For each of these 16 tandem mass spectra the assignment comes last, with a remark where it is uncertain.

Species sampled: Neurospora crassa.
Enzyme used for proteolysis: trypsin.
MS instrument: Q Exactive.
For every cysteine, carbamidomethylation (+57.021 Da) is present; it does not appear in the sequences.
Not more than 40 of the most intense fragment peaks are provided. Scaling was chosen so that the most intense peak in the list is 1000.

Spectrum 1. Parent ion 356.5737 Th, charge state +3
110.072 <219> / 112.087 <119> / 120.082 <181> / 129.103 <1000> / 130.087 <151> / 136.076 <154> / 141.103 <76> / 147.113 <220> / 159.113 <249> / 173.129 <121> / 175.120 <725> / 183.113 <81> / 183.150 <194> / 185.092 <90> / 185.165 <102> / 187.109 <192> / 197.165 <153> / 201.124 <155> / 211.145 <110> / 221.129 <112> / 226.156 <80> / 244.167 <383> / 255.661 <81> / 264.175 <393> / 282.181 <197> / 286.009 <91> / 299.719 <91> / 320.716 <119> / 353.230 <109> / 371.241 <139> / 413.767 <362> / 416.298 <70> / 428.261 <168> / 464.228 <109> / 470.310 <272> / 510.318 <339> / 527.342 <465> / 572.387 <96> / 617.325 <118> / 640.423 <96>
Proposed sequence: RR[Methyl]LSLPAIK
Chance of being right: 0.45
Could also be: R[Methyl]RLSLPAIK (confidence 0.45)
Explained peaks (top candidate): 147.113 y1, 527.342 b4, 264.175 b4^2, 640.423 b5, 320.716 b5^2, 129.103 y1-H2O, 130.087 y1-NH3, 510.318 b4-NH3, 255.661 b4-NH3^2, 282.181 internal-LPA, 353.230 internal-R[Methyl]LS-H2O, 371.241 internal-R[Methyl]LS, 112.087 imm R-NH3

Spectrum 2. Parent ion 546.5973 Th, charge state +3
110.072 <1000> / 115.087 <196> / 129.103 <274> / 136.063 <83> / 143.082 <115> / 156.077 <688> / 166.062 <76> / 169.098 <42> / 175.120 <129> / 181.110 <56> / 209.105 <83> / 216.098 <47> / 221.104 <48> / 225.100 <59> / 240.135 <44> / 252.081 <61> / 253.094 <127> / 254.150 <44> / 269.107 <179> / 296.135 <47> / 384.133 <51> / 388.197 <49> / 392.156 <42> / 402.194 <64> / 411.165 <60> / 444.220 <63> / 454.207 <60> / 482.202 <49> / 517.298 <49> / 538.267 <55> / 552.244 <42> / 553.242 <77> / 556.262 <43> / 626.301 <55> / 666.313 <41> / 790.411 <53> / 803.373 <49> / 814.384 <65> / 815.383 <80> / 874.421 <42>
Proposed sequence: AADSHALHAAHE[Methyl]EKH
Chance of being right: 0.40
Could also be: AADSHALHAAHEE[Methyl]KH (confidence 0.40); AADSHALHAAHEEK[Methyl]H (confidence 0.05)
Explained peaks (top candidate): 156.077 y1, 556.262 y4, 143.082 b2, 482.202 b5, 553.242 b6, 666.313 b7, 803.373 b8, 402.194 b8^2, 874.421 b9, 538.267 y4-H2O, 115.087 a2, 454.207 a5, 181.110 internal-HA-CO, 209.105 internal-HA, 225.100 internal-SH, 296.135 internal-SHA, 411.165 internal-ADSH, 110.072 imm H

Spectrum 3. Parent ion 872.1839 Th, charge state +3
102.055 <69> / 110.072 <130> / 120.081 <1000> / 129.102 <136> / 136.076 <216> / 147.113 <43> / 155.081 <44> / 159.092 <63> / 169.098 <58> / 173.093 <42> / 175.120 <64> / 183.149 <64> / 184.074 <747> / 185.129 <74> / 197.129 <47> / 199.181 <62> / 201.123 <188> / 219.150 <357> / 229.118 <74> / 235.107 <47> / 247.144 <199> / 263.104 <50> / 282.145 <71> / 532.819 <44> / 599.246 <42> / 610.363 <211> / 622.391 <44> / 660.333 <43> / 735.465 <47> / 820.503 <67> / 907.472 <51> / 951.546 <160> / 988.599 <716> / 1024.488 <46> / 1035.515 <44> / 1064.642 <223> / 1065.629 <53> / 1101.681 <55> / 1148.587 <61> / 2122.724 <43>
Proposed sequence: LPGLLQISELFSTIIPAPIPVAPAR via the M+1 peak
Chance of being right: 0.90
Calculated mass: 2612.5305 Da; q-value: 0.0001
Explained peaks: 175.120 y1, 610.363 y6, 820.503 y8, 988.599 y10, 1101.681 y11, 622.391 b6, 735.465 b7, 951.546 b9, 1064.642 b10, 183.149 a2, 155.081 internal-PG, 169.098 internal-PA, 197.129 internal-PV, 201.123 internal-IS, 235.107 internal-FS, 102.055 imm E, 120.081 imm F

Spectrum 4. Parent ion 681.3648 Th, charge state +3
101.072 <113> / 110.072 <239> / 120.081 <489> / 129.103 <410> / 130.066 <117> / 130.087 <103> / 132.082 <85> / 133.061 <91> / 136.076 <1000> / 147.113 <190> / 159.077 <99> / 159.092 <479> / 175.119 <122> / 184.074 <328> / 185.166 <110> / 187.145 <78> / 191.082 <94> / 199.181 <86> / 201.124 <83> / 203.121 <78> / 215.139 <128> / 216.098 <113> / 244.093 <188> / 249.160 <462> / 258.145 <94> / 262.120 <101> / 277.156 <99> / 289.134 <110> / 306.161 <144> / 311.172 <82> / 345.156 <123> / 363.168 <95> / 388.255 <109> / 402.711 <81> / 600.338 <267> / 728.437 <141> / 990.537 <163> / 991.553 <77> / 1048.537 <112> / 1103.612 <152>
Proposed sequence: IYWFNTILFDKPDLQK via the M+1 peak
Chance of being right: 0.85
Calculated mass: 2040.0720 Da; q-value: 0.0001
Explained peaks: 147.113 y1, 388.255 y3, 600.338 y5, 728.437 y6, 990.537 y8, 1103.612 y9, 277.156 b2, 129.103 y1-H2O, 130.087 y1-NH3, 258.145 y2-NH3, 249.160 a2, 187.145 internal-TI-CO, 215.139 internal-TI, 216.098 internal-NT, 262.120 internal-FN, 345.156 internal-FNT-H2O, 363.168 internal-FNT, 101.072 imm Q, 120.081 imm F, 136.076 imm Y, 159.092 imm W

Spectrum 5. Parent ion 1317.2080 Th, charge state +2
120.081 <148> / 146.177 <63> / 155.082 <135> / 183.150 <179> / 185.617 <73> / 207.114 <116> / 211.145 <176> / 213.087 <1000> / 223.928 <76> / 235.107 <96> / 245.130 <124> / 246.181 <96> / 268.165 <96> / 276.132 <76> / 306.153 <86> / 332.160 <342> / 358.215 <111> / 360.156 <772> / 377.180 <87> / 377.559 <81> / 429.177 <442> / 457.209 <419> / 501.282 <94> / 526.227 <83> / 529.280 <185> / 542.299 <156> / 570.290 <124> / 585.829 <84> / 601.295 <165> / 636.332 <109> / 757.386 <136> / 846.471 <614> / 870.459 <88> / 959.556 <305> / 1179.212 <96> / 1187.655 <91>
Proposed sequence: SFPDFPIPGINFIDILPLFQDVK via the M+1 peak
Chance of being right: 0.85
Calculated mass: 2631.3989 Da; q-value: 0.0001
Explained peaks: 246.181 y2, 636.332 y5, 846.471 y7, 959.556 y8, 1187.655 y10, 235.107 b2, 332.160 b3, 429.177 b4-H2O, 207.114 a2, 268.165 internal-IPG, 358.215 internal-FPI, 360.156 internal-FPD, 457.209 internal-PDFP, 529.280 internal-PGINF, 570.290 internal-PDFPI, 601.295 internal-PLFQD, 120.081 imm F

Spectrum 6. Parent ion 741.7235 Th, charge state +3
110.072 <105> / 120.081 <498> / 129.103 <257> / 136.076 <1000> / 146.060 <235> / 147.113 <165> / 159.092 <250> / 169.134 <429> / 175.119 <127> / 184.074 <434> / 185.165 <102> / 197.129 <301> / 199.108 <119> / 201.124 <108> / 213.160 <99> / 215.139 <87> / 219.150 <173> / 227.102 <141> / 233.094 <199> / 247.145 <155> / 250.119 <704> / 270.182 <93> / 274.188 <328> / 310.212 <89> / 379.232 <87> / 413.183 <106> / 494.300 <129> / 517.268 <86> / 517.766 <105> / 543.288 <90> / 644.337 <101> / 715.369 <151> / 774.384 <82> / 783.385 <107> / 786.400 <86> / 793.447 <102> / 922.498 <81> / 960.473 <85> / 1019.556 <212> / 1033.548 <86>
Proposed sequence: VAWAQAFIYVISSAATGPDVR via the M+1 peak
Chance of being right: 0.90
Calculated mass: 2221.1532 Da; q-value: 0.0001
Explained peaks: 175.119 y1, 274.188 y2, 543.288 y5, 644.337 y6, 715.369 y7, 786.400 y8, 960.473 y10, 774.384 b7, 120.081 imm F, 136.076 imm Y, 159.092 imm W

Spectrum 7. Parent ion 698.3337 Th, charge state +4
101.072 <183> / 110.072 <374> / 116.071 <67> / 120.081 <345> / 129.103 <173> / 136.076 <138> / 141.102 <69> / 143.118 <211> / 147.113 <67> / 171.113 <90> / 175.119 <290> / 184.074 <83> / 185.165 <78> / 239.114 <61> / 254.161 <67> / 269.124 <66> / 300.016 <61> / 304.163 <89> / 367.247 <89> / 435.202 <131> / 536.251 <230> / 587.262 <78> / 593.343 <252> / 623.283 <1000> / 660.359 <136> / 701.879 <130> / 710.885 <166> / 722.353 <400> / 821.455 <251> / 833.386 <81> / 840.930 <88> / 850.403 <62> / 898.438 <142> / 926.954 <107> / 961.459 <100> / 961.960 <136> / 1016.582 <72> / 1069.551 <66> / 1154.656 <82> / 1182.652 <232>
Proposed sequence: RPLPEIDFTIHTMEDGSQVSTMER via the M+1 peak
Chance of being right: 0.95
Calculated mass: 2788.3160 Da; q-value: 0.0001
Explained peaks: 175.119 y1, 304.163 y2, 435.202 y3, 536.251 y4, 623.283 y5, 722.353 y6, 850.403 y7, 254.161 b2, 367.247 b3, 593.343 b5, 821.455 b7, 1182.652 b10, 660.359 b11^2, 710.885 b12^2, 840.930 b14^2, 898.438 b15^2, 926.954 b16^2, 833.386 y7-NH3, 701.879 b12-H2O^2, 961.459 b17-H2O^2, 961.960 b17-NH3^2, 1154.656 a10, 239.114 internal-HT, 101.072 imm Q, 110.072 imm H, 120.081 imm F

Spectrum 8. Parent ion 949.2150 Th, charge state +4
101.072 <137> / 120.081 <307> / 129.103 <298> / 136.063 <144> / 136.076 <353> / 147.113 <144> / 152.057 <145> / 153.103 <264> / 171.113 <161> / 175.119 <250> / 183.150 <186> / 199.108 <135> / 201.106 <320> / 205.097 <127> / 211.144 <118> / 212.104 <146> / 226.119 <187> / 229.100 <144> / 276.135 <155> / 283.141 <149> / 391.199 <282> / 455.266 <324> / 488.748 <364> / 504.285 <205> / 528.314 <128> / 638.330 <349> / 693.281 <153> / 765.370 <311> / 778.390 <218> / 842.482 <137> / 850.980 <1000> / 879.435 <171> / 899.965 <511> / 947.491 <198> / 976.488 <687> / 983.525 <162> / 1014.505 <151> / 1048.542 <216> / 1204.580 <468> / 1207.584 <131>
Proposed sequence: GFAAS[Phospho]QSVQQQQQQRPVTASGPLLPMPTGSTNPFR via the M+2 peak
Chance of being right: 0.20
Could also be: GFAASQS[Phospho]VQQQQQQRPVTASGPLLPMPTGSTNPFR via the M+2 peak (confidence 0.20); GFAASQSVQQQQQQRPVTAS[Phospho]GPLLPMPTGSTNPFR via the M+2 peak (confidence 0.10); GFAASQSVQQQQQQRPVT[Phospho]ASGPLLPMPTGSTNPFR via the M+2 peak (confidence 0.05)
Explained peaks (top candidate): 175.119 y1, 778.390 y7, 879.435 y8, 976.488 y9, 488.748 y9^2, 1204.580 y11, 205.097 b2, 276.135 b3, 101.072 imm Q, 120.081 imm F

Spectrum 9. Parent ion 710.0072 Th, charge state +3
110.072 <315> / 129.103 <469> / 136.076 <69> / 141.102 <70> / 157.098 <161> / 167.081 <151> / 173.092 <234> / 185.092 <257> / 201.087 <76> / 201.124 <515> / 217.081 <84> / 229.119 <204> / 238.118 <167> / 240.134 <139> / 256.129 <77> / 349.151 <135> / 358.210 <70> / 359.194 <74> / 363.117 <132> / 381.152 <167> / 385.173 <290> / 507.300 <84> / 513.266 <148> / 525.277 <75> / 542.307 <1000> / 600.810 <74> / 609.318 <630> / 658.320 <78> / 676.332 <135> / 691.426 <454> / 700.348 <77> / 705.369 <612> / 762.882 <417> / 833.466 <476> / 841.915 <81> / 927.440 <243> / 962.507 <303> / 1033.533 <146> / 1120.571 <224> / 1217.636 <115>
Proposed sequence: DLDTSAPSGGVGGGRPSSSTGHK via the M+1 peak
Chance of being right: 0.60
Explained peaks: 762.882 y17^2, 841.915 y19^2, 229.119 b2, 129.103 y1-H2O, 201.124 a2, 110.072 imm H

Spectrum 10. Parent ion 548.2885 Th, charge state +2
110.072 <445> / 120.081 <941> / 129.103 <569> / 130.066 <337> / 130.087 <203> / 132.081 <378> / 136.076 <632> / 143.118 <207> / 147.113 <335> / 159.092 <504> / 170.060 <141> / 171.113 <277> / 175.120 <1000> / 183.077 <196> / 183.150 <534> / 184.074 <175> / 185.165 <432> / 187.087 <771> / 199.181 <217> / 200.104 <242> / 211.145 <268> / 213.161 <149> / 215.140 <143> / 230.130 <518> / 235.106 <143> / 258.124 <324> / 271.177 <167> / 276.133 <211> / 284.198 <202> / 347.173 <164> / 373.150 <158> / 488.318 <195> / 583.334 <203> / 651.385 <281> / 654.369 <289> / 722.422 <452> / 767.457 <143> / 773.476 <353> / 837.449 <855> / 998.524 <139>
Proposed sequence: AWDAYSLLR via the M+1 peak
Chance of being right: 0.99
Calculated mass: 1093.5556 Da; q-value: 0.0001
Explained peaks: 175.120 y1, 488.318 y4, 651.385 y5, 722.422 y6, 837.449 y7, 258.124 b2, 373.150 b3, 271.177 y2-NH3, 230.130 a2, 136.076 imm Y, 159.092 imm W

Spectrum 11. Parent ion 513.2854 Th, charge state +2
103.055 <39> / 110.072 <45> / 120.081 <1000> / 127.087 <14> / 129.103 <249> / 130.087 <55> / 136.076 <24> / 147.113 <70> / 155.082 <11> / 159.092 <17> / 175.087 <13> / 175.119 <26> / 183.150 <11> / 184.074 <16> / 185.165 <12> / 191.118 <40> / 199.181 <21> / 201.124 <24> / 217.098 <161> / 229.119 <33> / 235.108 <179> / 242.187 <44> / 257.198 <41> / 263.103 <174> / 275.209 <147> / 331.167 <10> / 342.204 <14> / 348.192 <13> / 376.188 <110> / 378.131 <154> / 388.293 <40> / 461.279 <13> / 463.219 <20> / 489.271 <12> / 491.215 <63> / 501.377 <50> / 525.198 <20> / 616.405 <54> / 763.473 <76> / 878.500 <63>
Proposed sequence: FDFDLIKK
Chance of being right: 0.99
Calculated mass: 1024.5593 Da; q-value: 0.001
Explained peaks: 147.113 y1, 275.209 y2, 388.293 y3, 501.377 y4, 616.405 y5, 763.473 y6, 878.500 y7, 263.103 b2, 525.198 b4, 129.103 y1-H2O, 130.087 y1-NH3, 257.198 y2-H2O, 235.108 a2, 201.124 internal-DL-CO, 229.119 internal-DL, 242.187 internal-IK, 342.204 internal-DLI, 376.188 internal-FDL, 378.131 internal-DFD, 489.271 internal-FDLI, 491.215 internal-DFDL, 120.081 imm F

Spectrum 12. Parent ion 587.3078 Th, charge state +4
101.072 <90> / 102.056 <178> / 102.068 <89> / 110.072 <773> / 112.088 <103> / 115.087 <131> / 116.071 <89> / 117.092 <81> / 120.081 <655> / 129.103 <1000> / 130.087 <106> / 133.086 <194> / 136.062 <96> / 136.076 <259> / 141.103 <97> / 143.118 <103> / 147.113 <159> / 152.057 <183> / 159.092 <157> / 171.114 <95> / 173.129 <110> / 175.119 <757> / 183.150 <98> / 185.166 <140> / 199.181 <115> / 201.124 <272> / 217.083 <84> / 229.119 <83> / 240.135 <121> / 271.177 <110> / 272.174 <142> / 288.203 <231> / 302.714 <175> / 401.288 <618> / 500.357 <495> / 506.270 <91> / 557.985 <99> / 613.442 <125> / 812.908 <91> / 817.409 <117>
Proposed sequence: KWSEIS[Phospho]PHKVTDAGDLVILR via the M+2 peak
Chance of being right: 0.70
Could also be: KWS[Phospho]EISPHKVTDAGDLVILR via the M+2 peak (confidence 0.10); KWSEISPHKVT[Phospho]DAGDLVILR via the M+2 peak (confidence 0.10)
Explained peaks (top candidate): 175.119 y1, 288.203 y2, 401.288 y3, 500.357 y4, 613.442 y5, 271.177 y2-NH3, 817.409 b15-H3PO4^2, 102.056 imm E, 110.072 imm H, 112.088 imm R-NH3, 159.092 imm W

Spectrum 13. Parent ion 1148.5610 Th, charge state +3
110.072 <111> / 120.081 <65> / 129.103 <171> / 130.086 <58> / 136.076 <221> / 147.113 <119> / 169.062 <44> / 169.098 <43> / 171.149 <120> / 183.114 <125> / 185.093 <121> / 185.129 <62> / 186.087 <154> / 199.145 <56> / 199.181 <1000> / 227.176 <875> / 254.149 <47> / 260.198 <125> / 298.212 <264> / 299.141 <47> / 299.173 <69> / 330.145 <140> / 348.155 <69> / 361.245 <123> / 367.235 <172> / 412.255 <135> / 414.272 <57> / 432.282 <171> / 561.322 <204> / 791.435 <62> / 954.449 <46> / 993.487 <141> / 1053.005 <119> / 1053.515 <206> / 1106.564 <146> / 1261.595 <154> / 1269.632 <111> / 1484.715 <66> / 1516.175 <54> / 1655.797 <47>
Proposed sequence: LLANPSYYSLTDPTHDGLSQYLSDMVEATLK via the M+1 peak
Chance of being right: 0.40
Could also be: LLANPSYYSLTDPTHDGLSQ[Deamidated]YLSDMVEATLK (confidence 0.30)
Explained peaks (top candidate): 147.113 y1, 260.198 y2, 361.245 y3, 432.282 y4, 561.322 y5, 791.435 y7, 993.487 y9, 1106.564 y10, 1269.632 y11, 1484.715 y13, 1053.005 y19^2, 227.176 b2, 298.212 b3, 412.255 b4, 129.103 y1-H2O, 130.086 y1-NH3, 414.272 y4-H2O, 1655.797 b15-H2O, 199.181 a2, 185.093 internal-PS, 185.129 internal-LA, 186.087 internal-AN, 299.173 internal-LAN, 330.145 internal-PSY-H2O, 348.155 internal-PSY, 110.072 imm H, 136.076 imm Y, 1053.515 y19^2 M+1

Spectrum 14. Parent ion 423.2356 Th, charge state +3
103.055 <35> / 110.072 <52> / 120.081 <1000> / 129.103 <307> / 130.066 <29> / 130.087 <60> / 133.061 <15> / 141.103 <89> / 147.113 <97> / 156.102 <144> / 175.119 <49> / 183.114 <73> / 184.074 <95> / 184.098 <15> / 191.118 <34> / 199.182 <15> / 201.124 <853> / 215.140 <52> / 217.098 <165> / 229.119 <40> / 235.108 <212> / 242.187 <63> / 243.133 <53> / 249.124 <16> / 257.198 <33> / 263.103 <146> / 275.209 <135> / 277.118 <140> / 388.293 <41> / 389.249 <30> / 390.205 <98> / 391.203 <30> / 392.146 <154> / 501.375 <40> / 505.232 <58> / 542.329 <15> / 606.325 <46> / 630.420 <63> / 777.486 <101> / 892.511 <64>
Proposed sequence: unidentified

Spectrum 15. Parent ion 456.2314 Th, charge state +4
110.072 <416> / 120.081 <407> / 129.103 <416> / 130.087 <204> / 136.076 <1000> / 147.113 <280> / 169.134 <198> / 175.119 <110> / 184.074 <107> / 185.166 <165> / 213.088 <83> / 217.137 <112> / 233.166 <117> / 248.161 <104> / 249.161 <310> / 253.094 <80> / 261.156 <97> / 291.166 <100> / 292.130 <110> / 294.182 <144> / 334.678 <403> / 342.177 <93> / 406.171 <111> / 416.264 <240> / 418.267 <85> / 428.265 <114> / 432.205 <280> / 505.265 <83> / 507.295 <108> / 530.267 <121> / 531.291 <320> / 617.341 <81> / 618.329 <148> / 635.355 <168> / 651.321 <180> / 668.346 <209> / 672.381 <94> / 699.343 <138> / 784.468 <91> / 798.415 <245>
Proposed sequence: RIEDHPDITYYAVTK via the M+1 peak
Chance of being right: 0.85
Calculated mass: 1819.9105 Da; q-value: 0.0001
Explained peaks: 147.113 y1, 248.161 y2, 418.267 y4, 291.166 y5^2, 651.321 b5, 432.205 b7^2, 129.103 y1-H2O, 130.087 y1-NH3, 530.267 b9-H2O^2, 110.072 imm H, 136.076 imm Y

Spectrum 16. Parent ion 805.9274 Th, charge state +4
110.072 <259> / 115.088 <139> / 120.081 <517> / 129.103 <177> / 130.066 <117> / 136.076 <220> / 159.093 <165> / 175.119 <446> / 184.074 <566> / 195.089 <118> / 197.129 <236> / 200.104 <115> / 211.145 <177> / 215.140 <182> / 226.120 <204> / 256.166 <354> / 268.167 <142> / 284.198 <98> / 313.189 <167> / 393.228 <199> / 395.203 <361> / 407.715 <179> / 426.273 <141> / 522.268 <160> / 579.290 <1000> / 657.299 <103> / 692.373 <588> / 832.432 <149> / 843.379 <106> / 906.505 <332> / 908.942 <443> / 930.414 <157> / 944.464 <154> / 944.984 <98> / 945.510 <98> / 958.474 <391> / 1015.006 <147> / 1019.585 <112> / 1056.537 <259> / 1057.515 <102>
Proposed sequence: HGPPSAITALTTCSHLGDVITALTLLGEFAR via the M+1 peak
Chance of being right: 0.90
Calculated mass: 3218.6758 Da; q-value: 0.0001
Explained peaks: 175.119 y1, 393.228 y3, 522.268 y4, 579.290 y5, 692.373 y6, 906.505 y8, 1019.585 y9, 195.089 b2, 832.432 b9, 945.510 b10, 908.942 b18^2, 958.474 b19^2, 1015.006 b20^2, 407.715 b9-H2O^2, 1056.537 b21-H2O^2, 197.129 internal-IT-H2O, 215.140 internal-IT, 284.198 internal-LLG, 395.203 internal-SHLG, 110.072 imm H, 120.081 imm F